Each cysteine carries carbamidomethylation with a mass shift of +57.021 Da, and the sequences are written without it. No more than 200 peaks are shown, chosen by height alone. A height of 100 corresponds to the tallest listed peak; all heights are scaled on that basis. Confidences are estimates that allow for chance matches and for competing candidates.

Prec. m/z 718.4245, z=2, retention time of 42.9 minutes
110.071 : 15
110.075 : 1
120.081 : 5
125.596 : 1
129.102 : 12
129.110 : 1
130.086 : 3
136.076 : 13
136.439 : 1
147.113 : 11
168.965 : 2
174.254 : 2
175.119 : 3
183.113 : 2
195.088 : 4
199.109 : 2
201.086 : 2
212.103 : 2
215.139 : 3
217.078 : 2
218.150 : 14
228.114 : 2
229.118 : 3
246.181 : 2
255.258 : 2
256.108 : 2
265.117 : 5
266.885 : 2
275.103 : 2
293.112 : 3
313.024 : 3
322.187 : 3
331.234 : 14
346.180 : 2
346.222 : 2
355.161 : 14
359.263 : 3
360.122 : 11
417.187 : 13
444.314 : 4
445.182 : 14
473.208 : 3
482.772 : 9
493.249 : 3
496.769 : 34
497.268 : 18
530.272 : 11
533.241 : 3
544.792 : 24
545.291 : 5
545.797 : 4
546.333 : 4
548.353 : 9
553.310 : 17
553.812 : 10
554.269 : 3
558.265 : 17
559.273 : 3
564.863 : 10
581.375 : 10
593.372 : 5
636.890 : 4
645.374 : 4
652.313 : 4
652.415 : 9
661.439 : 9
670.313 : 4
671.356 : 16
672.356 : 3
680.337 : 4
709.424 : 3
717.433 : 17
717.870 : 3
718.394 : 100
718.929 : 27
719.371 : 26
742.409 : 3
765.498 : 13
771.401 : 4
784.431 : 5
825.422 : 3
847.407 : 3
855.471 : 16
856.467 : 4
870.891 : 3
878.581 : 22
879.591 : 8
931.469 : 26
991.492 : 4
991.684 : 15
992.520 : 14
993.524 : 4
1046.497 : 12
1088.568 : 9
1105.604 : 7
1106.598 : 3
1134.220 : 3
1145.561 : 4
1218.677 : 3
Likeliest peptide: YSGHLLLAHIIAK [very high]
Elemental formula: C68H110N18O16
Calculated monoisotopic mass: 1434.8347 Da
Precursor error: -0.2 ppm
Share of listed intensity explained: 47%
Cleavages seen: 12 of 12
Observed mass: 1434.834 Da
Ion assignments: 496.769 (b9++), 878.581 (y8), 497.268 (b9++ 13C), 558.265 (b5), 553.310 (b10++), 855.471 (b8), 671.356 (b6), 110.071 (Imm-H), 992.520 (b9), 218.150 (y2), 445.182 (b4), 331.234 (y3), 417.187 (a4), 765.498 (y7), 136.076 (Imm-Y), 129.102 (y1-H2O), 147.113 (y1), 530.272 (a5), 553.812 (b10++ 13C), 581.375 (y5), 564.863 (y10++), 652.415 (y6), 879.591 (y8 13C), 1105.604 (b10), 593.372 (y11++), 784.431 (b7), 645.374 (b12++), 993.524 (b9 13C), 856.467 (b8 13C), 636.890 (y12++), 444.314 (y4), 195.088 (int(GH)), 709.424 (precursor-H2O++), 1106.598 (b10 13C), 130.086 (y1-NH3), 1218.677 (b11), 322.187 (int(LAH)), 672.356 (b6 13C), 559.273 (b5 13C)

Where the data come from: Organism(s): Homo sapiens. Enzyme: trypsin. The experiment used HCD for fragmentation.